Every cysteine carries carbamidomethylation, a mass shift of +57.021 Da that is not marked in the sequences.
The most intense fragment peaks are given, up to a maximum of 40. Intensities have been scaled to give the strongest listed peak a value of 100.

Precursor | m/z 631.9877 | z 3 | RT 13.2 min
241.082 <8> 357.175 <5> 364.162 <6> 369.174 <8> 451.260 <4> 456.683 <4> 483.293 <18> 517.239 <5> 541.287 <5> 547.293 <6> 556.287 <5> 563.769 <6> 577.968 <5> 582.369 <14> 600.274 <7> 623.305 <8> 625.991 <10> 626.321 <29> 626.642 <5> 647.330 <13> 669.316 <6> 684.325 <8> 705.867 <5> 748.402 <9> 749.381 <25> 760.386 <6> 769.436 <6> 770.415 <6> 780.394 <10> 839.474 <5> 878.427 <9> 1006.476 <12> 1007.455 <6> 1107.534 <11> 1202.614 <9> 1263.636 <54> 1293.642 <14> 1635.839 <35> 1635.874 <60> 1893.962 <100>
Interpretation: EEPKAEENKADAVPAAPK
Certainty: 90%
Chemical formula: C81H132N22O30
Mass error: -3.5 ppm
Matched intensity: 46%
Bond coverage: 7 of 17
Neutral mass: 1892.941 Da
Order not shown by the fragments: P3-K4, A5-E6, E7-K9, D11-A12, P14-K18
Peaks accounted for: 1893.962 -> prec; 1635.874 -> y16; 626.321 -> prec-NH3+++; 483.293 -> y5; 582.369 -> y6; 625.991 -> prec-H2O+++; 684.325 -> b6; 241.082 -> b2-H2O; 563.769 -> b10++; 705.867 -> y14++; 839.474 -> y9

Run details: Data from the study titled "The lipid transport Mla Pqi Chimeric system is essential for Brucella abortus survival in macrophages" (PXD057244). The sample is from Brucella abortus. Recorded for this sample: material: cell lysate; extract: Strep-tag affinity pull-down of MpcA (MagStrep XT beads). The digesting enzyme was trypsin. Recorded on timsTOF Pro.